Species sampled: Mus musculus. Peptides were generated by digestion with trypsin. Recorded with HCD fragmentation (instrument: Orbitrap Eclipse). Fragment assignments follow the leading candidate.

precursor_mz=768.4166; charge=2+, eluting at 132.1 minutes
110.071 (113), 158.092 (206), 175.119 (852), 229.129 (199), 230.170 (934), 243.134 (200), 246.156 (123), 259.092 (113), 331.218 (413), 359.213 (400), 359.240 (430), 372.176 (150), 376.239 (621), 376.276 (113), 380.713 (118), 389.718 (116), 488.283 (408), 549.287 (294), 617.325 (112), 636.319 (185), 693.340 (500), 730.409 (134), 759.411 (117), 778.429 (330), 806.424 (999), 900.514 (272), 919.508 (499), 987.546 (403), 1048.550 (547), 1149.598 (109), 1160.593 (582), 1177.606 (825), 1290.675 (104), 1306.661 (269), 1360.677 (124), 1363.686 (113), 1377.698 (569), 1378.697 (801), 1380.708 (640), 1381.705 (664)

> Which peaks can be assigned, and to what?
175.119 y1 +R | 246.156 y2 +A | 359.240 y3 +L | 488.283 y4 +E | 617.325 y5 +E | 730.409 y6 +L | 900.514 y8 +GL | 987.546 y9 +S | 359.213 b1 +(tmt)-E | 549.287 b2 +W(kyn) | 636.319 b3 +S | 693.340 b4 +G | 806.424 b5 +L | 919.508 b6 +L | 1048.550 b7 +E | 1290.675 b9 +EL | 158.092 y1-17 | 229.129 y2-17 | 1160.593 y10-17 | 331.218 a1 | 778.429 a5 | 759.411 precursor-18^2 | 243.134 int LE | 259.092 int EE | 372.176 int LEE | 230.170 cleaved tag

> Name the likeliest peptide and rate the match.
(tmt)-EW(kyn)SGLLEELAR - 90%

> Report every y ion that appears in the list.
y1, y2, y3, y4, y5, y6, y8 and y9.